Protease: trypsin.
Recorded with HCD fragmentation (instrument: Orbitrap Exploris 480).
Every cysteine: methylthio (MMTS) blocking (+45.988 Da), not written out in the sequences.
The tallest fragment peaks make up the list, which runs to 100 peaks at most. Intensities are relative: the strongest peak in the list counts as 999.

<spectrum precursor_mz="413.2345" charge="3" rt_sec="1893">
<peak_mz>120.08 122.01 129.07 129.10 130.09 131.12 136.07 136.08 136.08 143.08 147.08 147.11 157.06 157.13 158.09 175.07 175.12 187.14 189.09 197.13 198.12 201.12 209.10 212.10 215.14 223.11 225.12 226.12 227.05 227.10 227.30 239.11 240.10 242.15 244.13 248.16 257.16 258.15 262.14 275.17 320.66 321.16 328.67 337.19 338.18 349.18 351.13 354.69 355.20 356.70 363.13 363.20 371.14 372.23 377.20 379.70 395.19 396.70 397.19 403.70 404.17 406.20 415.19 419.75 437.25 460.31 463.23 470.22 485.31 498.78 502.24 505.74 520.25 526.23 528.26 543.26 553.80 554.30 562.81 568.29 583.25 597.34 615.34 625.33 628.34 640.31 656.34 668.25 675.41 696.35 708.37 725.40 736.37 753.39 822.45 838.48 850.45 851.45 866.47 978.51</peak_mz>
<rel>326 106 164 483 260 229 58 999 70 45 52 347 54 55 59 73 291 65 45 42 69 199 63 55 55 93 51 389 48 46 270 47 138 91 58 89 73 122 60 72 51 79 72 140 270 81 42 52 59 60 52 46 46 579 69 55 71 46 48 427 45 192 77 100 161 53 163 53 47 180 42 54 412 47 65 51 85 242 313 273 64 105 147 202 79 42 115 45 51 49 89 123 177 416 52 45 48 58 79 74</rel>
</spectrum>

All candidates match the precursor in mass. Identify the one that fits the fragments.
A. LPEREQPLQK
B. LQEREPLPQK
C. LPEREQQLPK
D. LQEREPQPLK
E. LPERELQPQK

It's B: LQEREPLPQK.

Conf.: 99%
Peak annotations: 372.23 = y3, 129.10 = y1-H2O, 753.39 = b6, 147.11 = y1, 562.81 = y9++, 130.09 = y1-NH3, 554.30 = y9-NH3++, 498.78 = y8++, 736.37 = b6-NH3, 725.40 = a6, 258.15 = y2-NH3, 656.34 = b5, 242.15 = b2, 553.80 = y9-H2O++, 628.34 = a5, 866.47 = b7, 415.19 = int(ERE), 257.16 = y2-H2O, 328.67 = b5++, 275.17 = y2, 377.20 = b6++, 355.20 = y3-NH3, 543.26 = int(QERE), 225.12 = b2-NH3, 397.19 = int(ERE-H2O), 485.31 = y4, 838.48 = a7